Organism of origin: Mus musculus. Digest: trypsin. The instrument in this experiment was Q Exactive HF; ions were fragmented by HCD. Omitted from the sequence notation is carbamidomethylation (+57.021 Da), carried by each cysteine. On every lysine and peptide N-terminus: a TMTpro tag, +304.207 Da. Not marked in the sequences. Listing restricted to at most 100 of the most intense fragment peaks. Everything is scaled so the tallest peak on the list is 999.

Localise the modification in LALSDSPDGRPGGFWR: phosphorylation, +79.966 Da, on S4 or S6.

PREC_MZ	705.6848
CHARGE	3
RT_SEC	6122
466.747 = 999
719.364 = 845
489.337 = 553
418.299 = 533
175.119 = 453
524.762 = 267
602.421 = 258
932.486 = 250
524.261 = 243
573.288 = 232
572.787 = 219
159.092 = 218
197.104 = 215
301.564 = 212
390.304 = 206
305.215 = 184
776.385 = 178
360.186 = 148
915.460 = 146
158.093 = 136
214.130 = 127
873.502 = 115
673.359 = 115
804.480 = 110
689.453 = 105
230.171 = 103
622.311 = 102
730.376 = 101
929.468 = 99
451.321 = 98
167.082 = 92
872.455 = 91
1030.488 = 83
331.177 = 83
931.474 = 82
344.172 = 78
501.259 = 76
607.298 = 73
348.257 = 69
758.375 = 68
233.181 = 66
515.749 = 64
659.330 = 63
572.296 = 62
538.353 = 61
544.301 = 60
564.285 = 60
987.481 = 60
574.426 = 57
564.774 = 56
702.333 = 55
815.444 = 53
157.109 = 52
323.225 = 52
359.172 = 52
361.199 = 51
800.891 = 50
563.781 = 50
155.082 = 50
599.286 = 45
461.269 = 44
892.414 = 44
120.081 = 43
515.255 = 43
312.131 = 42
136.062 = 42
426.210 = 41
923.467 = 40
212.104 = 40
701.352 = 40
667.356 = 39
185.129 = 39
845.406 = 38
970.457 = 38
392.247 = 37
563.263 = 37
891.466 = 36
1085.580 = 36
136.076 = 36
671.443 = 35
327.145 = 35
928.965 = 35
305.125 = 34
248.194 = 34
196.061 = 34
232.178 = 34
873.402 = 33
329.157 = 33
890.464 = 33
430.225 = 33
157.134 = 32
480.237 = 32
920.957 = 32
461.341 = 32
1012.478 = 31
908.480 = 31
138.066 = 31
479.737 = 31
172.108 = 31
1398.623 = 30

The site turns out to be S6: LALSDS(ph)PDGRPGGFWR. What is seen for b4 at 689.453 and b5 at 804.480 fits S6 and does not fit S4.

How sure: 0.99
Peaks accounted for: y1 175.119; y2 361.199; y5 622.311; y6 719.364; y6^2+ 360.186; y8 932.486; y8^2+ 466.747; y9^2+ 524.261; y10^2+ 572.787; b1 418.299; b2 489.337; b3 602.421; b4 689.453; b5 804.480; y1-H2O 157.109; y1-NH3 158.093; y2-NH3 344.172; y6-NH3 702.333; y8-NH3 915.460; y9-NH3 1030.488; y9-H2O^2+ 515.255; y9-NH3^2+ 515.749; y10-H2O^2+ 563.781; y11-H3PO4^2+ 607.298; b4-H2O 671.443; b6-H3PO4 873.502; b8-H3PO4 1085.580; a1 390.304; a2 461.341; a3 574.426; int(PG) 155.082; int(AL-CO) 157.134; int(AL) 185.129; int(PGG) 212.104; int(GR) 214.130; int(DGR) 329.157; int(PGGF) 359.172; int(PDGR) 426.210; Imm-F 120.081; Imm-W 159.092; intact tag 305.215; y9^2+ isotope 524.762; y10-H2O^2+ isotope 564.285; y10^2+ isotope 573.288